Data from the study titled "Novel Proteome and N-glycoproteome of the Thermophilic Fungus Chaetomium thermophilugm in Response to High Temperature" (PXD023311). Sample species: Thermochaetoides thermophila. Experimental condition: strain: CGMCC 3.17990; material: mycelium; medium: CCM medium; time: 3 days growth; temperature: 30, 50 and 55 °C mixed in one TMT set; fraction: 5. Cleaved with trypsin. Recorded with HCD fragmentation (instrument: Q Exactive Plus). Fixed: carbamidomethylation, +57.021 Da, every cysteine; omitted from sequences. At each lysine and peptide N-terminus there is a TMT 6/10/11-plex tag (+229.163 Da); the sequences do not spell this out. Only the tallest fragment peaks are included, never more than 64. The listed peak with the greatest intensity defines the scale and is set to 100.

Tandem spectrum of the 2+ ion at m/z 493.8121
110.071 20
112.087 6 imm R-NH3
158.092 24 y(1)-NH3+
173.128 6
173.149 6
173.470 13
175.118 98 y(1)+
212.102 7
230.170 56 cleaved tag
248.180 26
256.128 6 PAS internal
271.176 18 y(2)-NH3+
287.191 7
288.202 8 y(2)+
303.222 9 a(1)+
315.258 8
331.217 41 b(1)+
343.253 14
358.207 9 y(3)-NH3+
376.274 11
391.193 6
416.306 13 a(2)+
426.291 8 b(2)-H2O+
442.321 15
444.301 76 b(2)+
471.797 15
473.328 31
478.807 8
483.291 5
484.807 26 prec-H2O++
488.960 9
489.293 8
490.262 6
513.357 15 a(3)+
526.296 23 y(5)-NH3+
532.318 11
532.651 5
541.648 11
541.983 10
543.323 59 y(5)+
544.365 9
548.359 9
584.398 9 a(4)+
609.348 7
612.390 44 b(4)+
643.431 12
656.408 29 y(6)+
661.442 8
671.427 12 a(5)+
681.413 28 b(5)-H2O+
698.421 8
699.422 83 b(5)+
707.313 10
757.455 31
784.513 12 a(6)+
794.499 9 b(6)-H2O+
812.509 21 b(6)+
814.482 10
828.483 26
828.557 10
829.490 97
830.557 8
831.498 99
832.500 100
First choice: TIPASLR
Assignment confidence: 95%
Modified residues: only the fixed ones | Elemental formula: C41[13C]4H80N11[15N]O12 | Calculated monoisotopic mass: 985.6123 Da | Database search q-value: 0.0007 | Source protein: Endocytosis protein 3 (CTHT_0038390, G0S8K3) | Location: 215-221 | Organism: Chaetomium thermophilum | Precursor neutral mass: 985.610 Da